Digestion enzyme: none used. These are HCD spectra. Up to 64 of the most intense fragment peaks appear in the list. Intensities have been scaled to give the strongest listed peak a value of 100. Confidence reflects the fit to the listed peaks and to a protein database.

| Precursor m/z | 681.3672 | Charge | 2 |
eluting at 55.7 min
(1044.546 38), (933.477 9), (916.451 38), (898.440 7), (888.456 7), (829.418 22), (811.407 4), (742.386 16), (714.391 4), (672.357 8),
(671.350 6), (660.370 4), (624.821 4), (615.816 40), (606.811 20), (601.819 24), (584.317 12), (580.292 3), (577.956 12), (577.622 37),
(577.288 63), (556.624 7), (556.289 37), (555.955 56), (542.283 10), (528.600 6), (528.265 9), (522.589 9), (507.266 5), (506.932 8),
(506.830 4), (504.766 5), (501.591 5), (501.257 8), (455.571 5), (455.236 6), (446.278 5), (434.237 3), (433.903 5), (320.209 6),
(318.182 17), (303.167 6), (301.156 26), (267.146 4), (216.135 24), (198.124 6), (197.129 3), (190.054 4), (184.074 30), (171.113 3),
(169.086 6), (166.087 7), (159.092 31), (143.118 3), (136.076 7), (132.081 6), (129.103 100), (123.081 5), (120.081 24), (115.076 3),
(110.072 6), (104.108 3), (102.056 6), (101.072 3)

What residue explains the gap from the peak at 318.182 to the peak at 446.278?
The difference is 128.096, which corresponds to lysine (K), residue mass 128.095.

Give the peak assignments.
m/z 318.182: y_2
m/z 446.278: y_3
m/z 584.317: b_6
m/z 671.350: b_7
m/z 742.386: b_8
m/z 829.418: b_9
m/z 916.451: b_10
m/z 1044.546: b_11
m/z 615.816: b_12^2
m/z 811.407: b_9-H2O
m/z 898.440: b_10-H2O
m/z 606.811: b_12-H2O^2
m/z 714.391: a_8
m/z 888.456: a_10
m/z 672.357: parent-H2O^2
m/z 303.167: internal SSK
m/z 159.092: imm. W

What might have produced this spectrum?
{"[Acetyl]-AGRSAVSASSKWL": "99%"}